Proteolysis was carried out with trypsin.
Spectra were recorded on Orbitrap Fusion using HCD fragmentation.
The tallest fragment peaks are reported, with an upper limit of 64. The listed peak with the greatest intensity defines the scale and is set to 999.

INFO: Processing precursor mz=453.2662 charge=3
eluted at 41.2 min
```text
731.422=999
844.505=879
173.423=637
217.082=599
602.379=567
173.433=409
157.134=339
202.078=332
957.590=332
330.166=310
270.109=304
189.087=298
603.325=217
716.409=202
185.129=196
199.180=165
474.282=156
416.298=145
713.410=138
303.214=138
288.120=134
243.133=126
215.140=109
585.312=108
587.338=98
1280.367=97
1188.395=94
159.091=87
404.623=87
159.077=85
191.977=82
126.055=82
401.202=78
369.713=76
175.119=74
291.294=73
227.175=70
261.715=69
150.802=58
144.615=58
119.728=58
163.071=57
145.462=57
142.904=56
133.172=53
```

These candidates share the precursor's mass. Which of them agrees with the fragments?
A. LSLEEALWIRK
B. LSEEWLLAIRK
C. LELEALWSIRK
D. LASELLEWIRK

Best fit: D

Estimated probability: 99%
Assignments:
* 157.134 = a2
* 159.077 = int AS
* 159.091 = W immonium
* 185.129 = b2
* 189.087 = int SE-CO
* 199.180 = int LL-CO
* 215.140 = int EL-CO
* 217.082 = int SE
* 227.175 = int LL
* 243.133 = int EL
* 270.109 = int ASE-H2O
* 288.120 = int ASE
* 303.214 = y2
* 330.166 = int SEL
* 401.202 = b4
* 416.298 = y3
* 585.312 = int EWIR
* 587.338 = y9^2
* 602.379 = y4
* 713.410 = y5-H2O
* 731.422 = y5
* 844.505 = y6
* 957.590 = y7